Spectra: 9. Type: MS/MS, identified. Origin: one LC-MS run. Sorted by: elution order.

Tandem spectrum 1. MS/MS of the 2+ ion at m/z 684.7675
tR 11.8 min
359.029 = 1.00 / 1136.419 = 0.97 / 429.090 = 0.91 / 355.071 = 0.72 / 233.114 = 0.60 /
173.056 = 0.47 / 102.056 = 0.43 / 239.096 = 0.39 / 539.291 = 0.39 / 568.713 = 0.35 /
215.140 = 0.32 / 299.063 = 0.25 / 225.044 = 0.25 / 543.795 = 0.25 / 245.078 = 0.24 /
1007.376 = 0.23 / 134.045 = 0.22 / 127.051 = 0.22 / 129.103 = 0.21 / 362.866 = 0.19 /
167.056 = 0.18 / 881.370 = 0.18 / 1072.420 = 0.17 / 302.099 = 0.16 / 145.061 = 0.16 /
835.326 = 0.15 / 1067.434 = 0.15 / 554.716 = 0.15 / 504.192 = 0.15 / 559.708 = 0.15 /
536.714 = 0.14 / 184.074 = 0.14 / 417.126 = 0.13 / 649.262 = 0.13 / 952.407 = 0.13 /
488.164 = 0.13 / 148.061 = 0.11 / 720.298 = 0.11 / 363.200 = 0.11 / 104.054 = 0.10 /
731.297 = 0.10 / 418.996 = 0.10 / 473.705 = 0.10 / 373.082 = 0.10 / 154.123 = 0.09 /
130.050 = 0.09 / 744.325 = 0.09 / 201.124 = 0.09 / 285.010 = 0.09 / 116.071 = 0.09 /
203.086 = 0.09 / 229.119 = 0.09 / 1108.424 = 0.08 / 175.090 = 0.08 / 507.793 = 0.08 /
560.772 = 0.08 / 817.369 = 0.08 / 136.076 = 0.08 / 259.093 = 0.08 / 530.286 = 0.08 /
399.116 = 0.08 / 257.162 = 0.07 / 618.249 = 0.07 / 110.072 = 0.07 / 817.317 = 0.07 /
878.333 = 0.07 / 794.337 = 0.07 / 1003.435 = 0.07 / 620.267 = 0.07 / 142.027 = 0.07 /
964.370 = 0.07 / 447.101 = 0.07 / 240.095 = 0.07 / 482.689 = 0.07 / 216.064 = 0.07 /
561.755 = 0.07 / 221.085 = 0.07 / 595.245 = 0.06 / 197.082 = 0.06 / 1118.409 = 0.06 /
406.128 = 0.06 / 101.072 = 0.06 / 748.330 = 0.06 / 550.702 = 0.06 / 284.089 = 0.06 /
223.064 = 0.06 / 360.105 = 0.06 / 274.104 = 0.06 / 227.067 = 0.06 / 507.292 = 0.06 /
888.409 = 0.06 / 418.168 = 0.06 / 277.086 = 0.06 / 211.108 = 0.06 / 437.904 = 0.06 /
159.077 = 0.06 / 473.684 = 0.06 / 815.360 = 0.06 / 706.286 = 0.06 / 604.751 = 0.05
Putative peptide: GDEDASRM(+15.99)EEVD
Chance of being right: 99%
Peak assignments: 134.05 y1, 233.11 y2, 794.34 y6, 881.37 y7, 952.41 y8, 1067.43 y9, 173.06 b2, 302.10 b3, 417.13 b4, 488.16 b5, 731.30 b7, 878.33 b8, 1007.38 b9, 504.19 b9 2+, 1136.42 b10, 568.71 b10 2+, 618.25 b11 2+, 817.37 y7-CH4SO, 888.41 y8-CH4SO, 1003.44 y9-CH4SO, 284.09 b3-H2O, 399.12 b4-H2O, 1072.42 b10-CH4SO, 1118.41 b10-H2O, 559.71 b10-H2O 2+, 145.06 a2, 274.10 a3, 1108.42 a10, 360.11 internal DED, 406.13 internal M(+15.99)EE, 102.06 imm E, 104.05 imm M

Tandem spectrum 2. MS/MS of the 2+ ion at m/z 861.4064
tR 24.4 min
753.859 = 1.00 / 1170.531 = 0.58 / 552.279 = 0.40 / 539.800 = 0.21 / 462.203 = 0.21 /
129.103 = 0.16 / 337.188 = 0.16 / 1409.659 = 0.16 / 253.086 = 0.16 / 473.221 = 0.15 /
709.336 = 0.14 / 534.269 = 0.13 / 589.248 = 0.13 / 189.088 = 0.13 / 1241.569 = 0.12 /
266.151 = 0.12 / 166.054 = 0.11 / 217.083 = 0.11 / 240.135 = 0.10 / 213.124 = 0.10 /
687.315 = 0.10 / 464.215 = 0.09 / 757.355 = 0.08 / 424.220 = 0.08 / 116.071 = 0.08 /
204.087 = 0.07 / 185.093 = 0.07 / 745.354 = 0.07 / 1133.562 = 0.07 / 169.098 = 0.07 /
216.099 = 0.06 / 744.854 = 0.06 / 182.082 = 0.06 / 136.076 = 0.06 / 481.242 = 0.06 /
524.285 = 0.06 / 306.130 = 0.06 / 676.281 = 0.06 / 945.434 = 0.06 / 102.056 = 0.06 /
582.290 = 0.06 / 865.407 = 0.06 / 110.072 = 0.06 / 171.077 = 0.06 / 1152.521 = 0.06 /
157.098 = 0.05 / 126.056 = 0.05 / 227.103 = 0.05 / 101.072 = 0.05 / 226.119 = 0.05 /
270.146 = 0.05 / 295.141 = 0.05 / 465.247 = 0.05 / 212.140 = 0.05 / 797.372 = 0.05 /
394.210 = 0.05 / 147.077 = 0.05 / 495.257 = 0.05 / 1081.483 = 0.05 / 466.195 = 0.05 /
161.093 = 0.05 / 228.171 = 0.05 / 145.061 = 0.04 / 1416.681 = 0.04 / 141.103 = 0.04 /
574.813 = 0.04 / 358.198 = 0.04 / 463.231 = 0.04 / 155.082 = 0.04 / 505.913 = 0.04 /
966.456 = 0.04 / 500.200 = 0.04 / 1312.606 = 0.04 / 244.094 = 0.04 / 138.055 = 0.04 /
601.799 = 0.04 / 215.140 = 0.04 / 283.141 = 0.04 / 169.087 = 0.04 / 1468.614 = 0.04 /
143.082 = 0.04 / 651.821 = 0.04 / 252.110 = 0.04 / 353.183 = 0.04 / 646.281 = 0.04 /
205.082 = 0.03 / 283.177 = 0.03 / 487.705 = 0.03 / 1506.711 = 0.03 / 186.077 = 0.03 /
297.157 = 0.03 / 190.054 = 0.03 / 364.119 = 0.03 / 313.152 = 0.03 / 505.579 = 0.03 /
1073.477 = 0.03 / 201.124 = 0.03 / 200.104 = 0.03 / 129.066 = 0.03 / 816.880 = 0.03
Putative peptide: GASPPAAPGPKDSPGETDA
Chance of being right: 99%
Peak assignments: 205.08 y2, 306.13 y3, 589.25 y6, 676.28 y7, 1073.48 y11, 1170.53 y12, 1241.57 y13, 1312.61 y14, 1409.66 y15, 1506.71 y16, 753.86 y16 2+, 797.37 y17 2+, 129.07 b2, 216.10 b3, 313.15 b4, 481.24 b6, 552.28 b7, 1133.56 b13, 1416.68 b16, 816.88 b18 2+, 1152.52 y12-H2O, 744.85 y16-H2O 2+, 295.14 b4-H2O, 463.23 b6-H2O, 534.27 b7-H2O, 101.07 a2, 524.29 a7, 141.10 internal PA-CO, 143.08 internal AA, 155.08 internal PG, 157.10 internal SP-CO, 169.10 internal PA, 185.09 internal SP, 189.09 internal TD-CO, 217.08 internal TD, 226.12 internal APG, 240.14 internal PAA, 266.15 internal PPA, 283.18 internal GPK, 297.16 internal AAPG, 337.19 internal PPAA, 353.18 internal ASPP, 394.21 internal PAAPG, 495.26 internal PGPKD, 500.20 internal PGETD, 582.29 internal PGPKDS, 102.06 imm E, 745.35 y16-H2O 2+ isotope

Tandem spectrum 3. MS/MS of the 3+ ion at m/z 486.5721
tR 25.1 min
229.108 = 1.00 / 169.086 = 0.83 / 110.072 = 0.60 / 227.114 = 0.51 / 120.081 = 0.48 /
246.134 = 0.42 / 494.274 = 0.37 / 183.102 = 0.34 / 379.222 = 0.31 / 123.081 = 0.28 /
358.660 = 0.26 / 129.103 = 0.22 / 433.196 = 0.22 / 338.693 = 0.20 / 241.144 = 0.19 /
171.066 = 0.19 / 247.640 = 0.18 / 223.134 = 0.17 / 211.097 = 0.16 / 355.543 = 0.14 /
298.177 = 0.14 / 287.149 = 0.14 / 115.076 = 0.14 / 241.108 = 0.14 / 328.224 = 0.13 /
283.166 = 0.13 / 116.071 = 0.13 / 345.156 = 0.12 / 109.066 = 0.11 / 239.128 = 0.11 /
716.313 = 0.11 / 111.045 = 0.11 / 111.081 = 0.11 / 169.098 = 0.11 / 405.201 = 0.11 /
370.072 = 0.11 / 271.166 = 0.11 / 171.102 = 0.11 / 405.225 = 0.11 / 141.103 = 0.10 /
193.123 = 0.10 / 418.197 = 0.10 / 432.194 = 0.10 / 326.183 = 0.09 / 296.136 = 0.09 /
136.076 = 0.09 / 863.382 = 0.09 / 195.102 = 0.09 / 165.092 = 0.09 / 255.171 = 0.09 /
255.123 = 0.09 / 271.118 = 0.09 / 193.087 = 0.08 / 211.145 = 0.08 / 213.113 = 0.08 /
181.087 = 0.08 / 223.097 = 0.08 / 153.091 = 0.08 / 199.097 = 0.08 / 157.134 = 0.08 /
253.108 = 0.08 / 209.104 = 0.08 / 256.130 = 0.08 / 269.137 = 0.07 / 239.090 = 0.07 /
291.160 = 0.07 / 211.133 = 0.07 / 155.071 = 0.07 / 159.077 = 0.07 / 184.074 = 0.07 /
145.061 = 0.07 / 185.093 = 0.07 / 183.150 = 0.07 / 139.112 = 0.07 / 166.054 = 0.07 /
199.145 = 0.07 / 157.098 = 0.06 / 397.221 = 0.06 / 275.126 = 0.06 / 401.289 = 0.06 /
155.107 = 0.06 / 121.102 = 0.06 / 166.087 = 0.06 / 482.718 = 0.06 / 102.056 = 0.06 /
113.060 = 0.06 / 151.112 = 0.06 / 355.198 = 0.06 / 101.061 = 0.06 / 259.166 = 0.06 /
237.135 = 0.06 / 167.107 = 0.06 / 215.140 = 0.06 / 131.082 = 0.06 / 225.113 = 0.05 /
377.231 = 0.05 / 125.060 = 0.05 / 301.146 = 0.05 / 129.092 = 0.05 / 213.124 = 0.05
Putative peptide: ASHHPADFTPAVHA
Chance of being right: 99%
Peak assignments: 227.11 y2, 326.18 y3, 397.22 y4, 494.27 y5, 247.64 y5 2+, 159.08 b2, 296.14 b3, 433.20 b4, 301.15 b6 2+, 716.31 b7, 358.66 b7 2+, 863.38 b8, 432.19 b8 2+, 482.72 b9 2+, 209.10 y2-H2O, 131.08 a2, 405.20 a4, 405.23 internal PAVH, 110.07 imm H, 120.08 imm F

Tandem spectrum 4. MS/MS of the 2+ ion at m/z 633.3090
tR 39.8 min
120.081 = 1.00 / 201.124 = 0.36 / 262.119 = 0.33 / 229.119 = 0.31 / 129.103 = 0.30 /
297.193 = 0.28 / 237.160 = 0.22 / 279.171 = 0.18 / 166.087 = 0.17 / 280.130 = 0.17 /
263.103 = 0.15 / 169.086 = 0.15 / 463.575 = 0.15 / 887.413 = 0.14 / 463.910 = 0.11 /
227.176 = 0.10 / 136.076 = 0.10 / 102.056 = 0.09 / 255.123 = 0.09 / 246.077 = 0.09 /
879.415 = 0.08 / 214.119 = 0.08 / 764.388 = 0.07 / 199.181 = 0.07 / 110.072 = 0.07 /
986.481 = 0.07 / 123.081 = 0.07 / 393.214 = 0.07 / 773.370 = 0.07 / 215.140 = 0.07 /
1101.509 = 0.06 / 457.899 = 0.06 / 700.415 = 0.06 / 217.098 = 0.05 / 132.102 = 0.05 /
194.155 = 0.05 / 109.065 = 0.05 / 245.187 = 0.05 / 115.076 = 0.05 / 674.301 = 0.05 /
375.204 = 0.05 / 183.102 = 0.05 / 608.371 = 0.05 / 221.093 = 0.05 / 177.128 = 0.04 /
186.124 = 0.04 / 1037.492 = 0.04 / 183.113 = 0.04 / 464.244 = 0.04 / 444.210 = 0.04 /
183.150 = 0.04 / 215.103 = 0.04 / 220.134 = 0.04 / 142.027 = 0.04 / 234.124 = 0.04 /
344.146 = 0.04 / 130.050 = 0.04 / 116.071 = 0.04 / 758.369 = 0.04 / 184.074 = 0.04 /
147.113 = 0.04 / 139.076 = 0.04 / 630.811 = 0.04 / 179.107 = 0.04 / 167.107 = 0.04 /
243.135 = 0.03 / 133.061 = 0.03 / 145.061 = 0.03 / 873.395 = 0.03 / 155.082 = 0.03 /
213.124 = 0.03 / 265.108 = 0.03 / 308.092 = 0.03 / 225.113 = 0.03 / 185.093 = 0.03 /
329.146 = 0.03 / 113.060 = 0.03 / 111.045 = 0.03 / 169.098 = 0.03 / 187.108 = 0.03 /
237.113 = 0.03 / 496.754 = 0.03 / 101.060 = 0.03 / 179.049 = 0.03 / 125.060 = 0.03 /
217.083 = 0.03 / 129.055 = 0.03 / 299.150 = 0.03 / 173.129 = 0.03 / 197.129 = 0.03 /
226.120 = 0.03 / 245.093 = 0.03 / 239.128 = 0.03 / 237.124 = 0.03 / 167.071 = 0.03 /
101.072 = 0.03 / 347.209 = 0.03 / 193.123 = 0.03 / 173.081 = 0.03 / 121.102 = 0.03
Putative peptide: VEDSKDVNVNF
Chance of being right: 99%
Peak assignments: 166.09 y1, 280.13 y2, 1037.49 y9, 229.12 b2, 344.15 b3, 674.30 b6, 773.37 b7, 887.41 b8, 444.21 b8 2+, 986.48 b9, 262.12 y2-H2O, 263.10 y2-NH3, 201.12 a2, 329.15 internal DVN, 102.06 imm E, 120.08 imm F

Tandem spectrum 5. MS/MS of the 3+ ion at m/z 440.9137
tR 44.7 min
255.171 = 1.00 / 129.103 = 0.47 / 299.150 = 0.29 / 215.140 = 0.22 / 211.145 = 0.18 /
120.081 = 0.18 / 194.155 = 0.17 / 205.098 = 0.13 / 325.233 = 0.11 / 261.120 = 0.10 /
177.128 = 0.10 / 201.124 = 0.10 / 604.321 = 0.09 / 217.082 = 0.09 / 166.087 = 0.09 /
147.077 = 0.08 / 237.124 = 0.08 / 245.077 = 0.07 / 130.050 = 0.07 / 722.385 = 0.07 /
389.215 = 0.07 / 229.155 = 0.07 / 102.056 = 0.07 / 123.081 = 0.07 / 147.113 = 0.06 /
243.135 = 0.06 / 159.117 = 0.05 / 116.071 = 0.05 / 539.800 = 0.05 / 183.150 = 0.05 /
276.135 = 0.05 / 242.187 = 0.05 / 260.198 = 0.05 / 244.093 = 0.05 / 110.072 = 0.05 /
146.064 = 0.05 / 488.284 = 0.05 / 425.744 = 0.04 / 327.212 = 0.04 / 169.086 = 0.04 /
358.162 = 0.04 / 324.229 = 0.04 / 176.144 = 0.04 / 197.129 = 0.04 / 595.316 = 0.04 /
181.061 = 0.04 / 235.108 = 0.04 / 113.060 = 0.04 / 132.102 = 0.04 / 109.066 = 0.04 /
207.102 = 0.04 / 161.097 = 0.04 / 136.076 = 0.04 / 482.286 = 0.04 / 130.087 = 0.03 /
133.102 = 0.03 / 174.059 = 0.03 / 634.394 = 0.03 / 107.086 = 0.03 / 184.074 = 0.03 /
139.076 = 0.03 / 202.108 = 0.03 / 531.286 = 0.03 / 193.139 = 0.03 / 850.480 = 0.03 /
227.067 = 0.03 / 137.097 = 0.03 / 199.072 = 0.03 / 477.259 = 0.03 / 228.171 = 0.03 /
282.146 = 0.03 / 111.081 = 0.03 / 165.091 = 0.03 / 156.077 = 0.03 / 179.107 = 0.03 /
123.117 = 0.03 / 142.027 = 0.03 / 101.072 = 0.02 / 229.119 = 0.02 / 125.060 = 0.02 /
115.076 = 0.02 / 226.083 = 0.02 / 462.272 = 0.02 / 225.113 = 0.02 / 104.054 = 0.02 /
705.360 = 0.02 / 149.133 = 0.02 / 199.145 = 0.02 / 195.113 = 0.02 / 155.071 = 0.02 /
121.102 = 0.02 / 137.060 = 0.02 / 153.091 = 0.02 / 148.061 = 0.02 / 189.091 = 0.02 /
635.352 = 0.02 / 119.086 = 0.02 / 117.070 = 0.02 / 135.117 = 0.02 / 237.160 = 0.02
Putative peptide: LEDLKSFVKNQ
Chance of being right: 99%
Peak assignments: 147.08 y1, 261.12 y2, 389.22 y3, 195.11 y3 2+, 488.28 y4, 635.35 y5, 722.39 y6, 850.48 y7, 425.74 y7 2+, 482.29 y8 2+, 539.80 y9 2+, 604.32 y10 2+, 243.14 b2, 358.16 b3, 130.05 y1-NH3, 244.09 y2-NH3, 705.36 y6-NH3, 531.29 y9-NH3 2+, 595.32 y10-H2O 2+, 215.14 a2, 462.27 internal KSFV, 101.07 imm Q, 102.06 imm E, 120.08 imm F

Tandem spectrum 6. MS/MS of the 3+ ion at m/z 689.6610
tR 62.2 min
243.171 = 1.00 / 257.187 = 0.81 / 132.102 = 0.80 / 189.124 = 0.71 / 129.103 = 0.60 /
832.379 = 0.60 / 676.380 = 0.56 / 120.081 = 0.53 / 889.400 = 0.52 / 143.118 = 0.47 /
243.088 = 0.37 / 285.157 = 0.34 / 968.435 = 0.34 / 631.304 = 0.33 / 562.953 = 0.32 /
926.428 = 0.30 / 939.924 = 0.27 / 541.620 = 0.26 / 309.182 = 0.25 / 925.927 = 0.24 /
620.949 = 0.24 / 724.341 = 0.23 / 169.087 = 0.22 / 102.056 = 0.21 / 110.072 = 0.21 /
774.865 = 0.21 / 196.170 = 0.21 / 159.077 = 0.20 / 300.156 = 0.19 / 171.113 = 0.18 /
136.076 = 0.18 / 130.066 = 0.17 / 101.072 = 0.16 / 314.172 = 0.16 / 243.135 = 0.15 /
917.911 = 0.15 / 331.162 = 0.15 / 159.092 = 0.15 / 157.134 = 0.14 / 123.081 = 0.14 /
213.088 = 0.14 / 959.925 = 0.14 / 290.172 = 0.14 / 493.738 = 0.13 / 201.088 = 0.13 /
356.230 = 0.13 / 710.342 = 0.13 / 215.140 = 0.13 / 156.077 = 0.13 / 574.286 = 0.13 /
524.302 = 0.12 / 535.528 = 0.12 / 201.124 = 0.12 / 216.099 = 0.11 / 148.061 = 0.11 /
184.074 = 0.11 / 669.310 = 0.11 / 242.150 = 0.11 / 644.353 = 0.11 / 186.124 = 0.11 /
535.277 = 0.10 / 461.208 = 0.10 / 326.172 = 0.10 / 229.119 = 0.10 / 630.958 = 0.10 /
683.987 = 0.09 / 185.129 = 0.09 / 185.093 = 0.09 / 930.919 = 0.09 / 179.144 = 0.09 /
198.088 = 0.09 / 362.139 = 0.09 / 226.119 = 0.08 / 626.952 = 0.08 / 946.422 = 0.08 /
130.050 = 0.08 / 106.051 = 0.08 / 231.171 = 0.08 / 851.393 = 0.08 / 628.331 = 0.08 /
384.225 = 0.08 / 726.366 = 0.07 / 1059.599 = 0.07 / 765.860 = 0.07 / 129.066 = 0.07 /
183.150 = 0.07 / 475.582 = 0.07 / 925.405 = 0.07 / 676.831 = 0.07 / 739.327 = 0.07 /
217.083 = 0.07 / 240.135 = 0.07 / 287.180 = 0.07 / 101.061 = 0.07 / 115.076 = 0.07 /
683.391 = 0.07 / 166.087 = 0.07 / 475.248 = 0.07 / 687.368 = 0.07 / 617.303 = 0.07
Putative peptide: NDRTVERDFQWTDNTGL
Chance of being right: 99%
Peak assignments: 132.10 y1, 189.12 y2, 290.17 y3, 493.74 b8 2+, 631.30 b10 2+, 724.34 b11 2+, 774.87 b12 2+, 832.38 b13 2+, 889.40 b14 2+, 939.92 b15 2+, 968.44 b16 2+, 171.11 y2-H2O, 765.86 b12-H2O 2+, 930.92 b15-H2O 2+, 959.93 b16-NH3 2+, 683.99 precursor-NH3 3+, 101.07 imm Q, 102.06 imm E, 120.08 imm F, 159.09 imm W

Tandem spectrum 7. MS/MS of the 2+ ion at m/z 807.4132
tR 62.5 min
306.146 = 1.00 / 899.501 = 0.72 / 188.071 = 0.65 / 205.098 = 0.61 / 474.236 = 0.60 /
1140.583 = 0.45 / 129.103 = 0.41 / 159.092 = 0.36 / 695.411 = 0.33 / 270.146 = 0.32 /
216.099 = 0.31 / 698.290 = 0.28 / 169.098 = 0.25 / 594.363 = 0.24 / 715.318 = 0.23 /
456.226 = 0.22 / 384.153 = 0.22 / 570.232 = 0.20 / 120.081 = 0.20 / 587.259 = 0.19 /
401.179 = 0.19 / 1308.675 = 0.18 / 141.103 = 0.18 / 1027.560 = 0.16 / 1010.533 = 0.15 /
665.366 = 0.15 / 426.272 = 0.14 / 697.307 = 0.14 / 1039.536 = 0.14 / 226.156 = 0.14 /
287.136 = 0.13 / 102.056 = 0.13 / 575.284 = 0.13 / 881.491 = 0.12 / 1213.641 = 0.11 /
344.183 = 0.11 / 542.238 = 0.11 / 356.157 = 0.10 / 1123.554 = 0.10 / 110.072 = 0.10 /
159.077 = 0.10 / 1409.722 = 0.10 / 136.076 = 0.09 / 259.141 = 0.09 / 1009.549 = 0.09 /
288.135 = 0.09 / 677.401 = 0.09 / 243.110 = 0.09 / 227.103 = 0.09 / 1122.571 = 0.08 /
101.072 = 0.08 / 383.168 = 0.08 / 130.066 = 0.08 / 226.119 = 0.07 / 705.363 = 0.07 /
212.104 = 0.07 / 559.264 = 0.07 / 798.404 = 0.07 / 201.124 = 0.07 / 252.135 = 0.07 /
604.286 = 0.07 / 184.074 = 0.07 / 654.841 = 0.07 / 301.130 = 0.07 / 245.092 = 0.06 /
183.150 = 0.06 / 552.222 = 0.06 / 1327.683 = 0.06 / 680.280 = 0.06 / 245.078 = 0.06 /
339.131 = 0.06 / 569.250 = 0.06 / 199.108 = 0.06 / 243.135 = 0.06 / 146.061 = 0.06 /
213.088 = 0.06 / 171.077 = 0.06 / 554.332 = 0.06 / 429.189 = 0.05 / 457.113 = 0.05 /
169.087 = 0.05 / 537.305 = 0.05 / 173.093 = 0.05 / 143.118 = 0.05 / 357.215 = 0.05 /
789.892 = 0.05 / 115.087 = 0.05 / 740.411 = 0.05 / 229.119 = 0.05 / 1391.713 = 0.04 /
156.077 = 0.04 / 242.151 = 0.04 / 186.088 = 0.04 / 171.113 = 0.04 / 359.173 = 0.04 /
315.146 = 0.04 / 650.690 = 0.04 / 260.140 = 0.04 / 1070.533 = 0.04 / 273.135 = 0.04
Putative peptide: TGGANWQPKVTPATW
Chance of being right: 99%
Peak assignments: 205.10 y1, 306.15 y2, 474.24 y4, 575.28 y5, 899.50 y8, 1027.56 y9, 1213.64 y10, 1327.68 y11, 159.08 b2, 216.10 b3, 287.14 b4, 401.18 b5, 587.26 b6, 715.32 b7, 1039.54 b10, 1140.58 b11, 1308.68 b13, 654.84 b13 2+, 1409.72 b14, 705.36 b14 2+, 288.14 y2-H2O, 359.17 y3-H2O, 456.23 y4-H2O, 881.49 y8-H2O, 1009.55 y9-H2O, 1010.53 y9-NH3, 383.17 b5-H2O, 384.15 b5-NH3, 569.25 b6-H2O, 570.23 b6-NH3, 697.31 b7-H2O, 698.29 b7-NH3, 1122.57 b11-H2O, 1123.55 b11-NH3, 1391.71 b14-H2O, 259.14 a4, 559.26 a6, 798.40 precursor-H2O 2+, 141.10 internal PA-CO, 169.10 internal PA, 171.11 internal TP-CO, 173.09 internal AT, 186.09 internal AN, 199.11 internal TP, 201.12 internal VT, 226.12 internal QP, 226.16 internal PK, 243.11 internal GAN, 252.14 internal TPA-H2O, 270.15 internal TPA, 273.14 internal NW-CO, 301.13 internal NW, 315.15 internal WQ, 426.27 internal PKVT, 429.19 internal NWQ, 594.36 internal PKVTPA, 101.07 imm Q, 159.09 imm W

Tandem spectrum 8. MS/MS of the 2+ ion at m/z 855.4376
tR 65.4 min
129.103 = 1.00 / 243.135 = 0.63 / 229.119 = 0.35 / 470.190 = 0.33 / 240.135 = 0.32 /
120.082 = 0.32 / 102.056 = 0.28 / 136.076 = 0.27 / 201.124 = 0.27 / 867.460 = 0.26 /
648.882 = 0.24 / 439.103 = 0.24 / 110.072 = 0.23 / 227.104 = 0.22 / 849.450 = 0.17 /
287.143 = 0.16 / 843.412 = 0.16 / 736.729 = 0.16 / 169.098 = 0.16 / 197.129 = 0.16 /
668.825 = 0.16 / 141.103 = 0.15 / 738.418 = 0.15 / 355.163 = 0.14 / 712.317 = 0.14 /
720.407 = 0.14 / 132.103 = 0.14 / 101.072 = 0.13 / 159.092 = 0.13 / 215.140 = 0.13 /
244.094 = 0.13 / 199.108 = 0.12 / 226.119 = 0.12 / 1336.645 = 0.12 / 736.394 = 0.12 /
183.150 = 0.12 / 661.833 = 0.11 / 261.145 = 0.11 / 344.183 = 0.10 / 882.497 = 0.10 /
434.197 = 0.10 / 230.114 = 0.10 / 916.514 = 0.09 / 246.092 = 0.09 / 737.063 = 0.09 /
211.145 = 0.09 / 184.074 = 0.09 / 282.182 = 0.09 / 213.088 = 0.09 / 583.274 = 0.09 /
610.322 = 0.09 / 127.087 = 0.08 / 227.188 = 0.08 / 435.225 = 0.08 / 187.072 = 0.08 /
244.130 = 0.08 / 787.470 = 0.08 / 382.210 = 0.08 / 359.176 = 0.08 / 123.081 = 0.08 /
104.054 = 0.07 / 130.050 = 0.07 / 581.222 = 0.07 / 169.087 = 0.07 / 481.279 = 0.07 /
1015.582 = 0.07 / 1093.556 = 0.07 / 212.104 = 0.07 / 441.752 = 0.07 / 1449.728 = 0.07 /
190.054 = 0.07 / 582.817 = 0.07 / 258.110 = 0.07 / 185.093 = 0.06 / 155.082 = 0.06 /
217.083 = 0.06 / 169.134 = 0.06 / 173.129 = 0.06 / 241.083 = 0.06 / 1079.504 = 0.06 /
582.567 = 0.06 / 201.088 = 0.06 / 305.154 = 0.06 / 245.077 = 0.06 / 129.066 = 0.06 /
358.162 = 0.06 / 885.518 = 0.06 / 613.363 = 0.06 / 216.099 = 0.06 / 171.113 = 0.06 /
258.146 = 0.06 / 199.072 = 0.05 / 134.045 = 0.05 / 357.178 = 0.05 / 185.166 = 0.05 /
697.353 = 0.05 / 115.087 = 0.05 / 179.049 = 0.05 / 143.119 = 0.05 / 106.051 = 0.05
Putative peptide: EKPNGLVEPEQDLEL
Chance of being right: 99%
Peak assignments: 132.10 y1, 261.15 y2, 843.41 y7, 258.15 b2, 738.42 b7, 867.46 b8, 1093.56 b10, 1336.65 b12, 668.83 b12 2+, 1449.73 b13, 243.14 y2-H2O, 240.14 b2-H2O, 720.41 b7-H2O, 849.45 b8-H2O, 102.06 a1, 355.16 internal PEQ, 357.18 internal QDL, 358.16 internal DLE, 382.21 internal PNGL, 470.19 internal PEQD, 481.28 internal PNGLV, 583.27 internal PEQDL, 610.32 internal PNGLVE, 712.32 internal PEQDLE, 101.07 imm Q

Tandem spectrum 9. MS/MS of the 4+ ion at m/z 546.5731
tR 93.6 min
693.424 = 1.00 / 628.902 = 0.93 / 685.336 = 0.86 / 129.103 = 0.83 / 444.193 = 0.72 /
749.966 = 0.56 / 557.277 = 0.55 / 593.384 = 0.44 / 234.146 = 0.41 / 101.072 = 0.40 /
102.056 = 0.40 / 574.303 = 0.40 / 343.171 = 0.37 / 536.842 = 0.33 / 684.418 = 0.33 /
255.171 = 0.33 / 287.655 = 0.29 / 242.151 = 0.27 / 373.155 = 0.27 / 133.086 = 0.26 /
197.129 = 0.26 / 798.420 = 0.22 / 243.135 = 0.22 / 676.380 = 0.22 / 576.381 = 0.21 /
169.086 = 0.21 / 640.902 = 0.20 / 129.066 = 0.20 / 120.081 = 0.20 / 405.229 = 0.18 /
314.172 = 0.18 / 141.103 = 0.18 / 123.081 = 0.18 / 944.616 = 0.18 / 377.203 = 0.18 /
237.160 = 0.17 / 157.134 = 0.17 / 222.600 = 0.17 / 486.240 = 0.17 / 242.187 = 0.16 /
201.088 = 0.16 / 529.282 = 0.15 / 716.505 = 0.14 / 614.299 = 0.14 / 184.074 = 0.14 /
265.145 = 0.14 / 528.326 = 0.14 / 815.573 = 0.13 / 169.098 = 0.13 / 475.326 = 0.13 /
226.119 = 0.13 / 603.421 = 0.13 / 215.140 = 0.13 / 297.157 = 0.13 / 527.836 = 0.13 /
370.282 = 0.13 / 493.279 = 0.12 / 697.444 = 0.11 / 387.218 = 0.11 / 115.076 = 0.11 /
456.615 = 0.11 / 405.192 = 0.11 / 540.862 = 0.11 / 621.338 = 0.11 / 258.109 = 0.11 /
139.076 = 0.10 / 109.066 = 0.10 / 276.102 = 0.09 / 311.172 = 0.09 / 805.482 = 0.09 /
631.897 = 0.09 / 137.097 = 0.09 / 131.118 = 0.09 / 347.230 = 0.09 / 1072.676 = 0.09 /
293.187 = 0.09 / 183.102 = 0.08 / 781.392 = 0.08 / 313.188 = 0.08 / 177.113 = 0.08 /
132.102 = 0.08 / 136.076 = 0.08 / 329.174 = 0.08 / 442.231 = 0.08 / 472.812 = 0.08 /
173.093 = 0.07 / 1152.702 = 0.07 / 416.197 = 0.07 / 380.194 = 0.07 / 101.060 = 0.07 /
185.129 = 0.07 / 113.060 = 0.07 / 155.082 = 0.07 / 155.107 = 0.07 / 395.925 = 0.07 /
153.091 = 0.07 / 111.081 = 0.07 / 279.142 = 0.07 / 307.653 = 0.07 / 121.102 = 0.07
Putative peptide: APGAM(+15.99)LQIEALQEVLKKLKS
Chance of being right: 99%
Peak assignments: 234.15 y2, 347.23 y3, 475.33 y4, 603.42 y5, 716.51 y6, 815.57 y7, 944.62 y8, 472.81 y8 2+, 1072.68 y9, 536.84 y9 2+, 593.38 y10 2+, 395.93 y10 3+, 628.90 y11 2+, 693.42 y12 2+, 749.97 y13 2+, 169.10 b2, 226.12 b3, 297.16 b4, 444.19 b5, 557.28 b6, 685.34 b7, 798.42 b8, 527.84 y9-H2O 2+, 528.33 y9-NH3 2+, 684.42 y12-H2O 2+, 805.48 y14-NH3 2+, 380.19 b5-CH4SO, 493.28 b6-CH4SO, 621.34 b7-CH4SO, 781.39 b8-NH3, 141.10 a2, 416.20 a5, 529.28 a6, 129.07 internal GA, 155.08 internal PG, 157.13 internal AL-CO, 173.09 internal EA-CO, 185.13 internal AL, 201.09 internal EA, 215.14 internal IE-CO, 242.15 internal LQ, 242.19 internal LK, 243.14 internal IE, 258.11 internal QE, 276.10 internal GAM(+15.99), 313.19 internal ALQ, 314.17 internal IEA, 370.28 internal LKK, 373.16 internal PGAM(+15.99), 442.23 internal QIEA, 486.24 internal PGAM(+15.99)L, 614.30 internal PGAM(+15.99)LQ, 101.07 imm Q, 102.06 imm E

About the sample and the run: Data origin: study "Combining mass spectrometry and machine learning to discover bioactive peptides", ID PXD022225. The sample was prepared from Mus musculus. Sample details: material: brain; strain: C57BL/KS; genotype: Lepr db/+; health: lean control; time: age 15 weeks. The peptides were analyzed without enzymatic digestion. Which fragmentation method? HCD.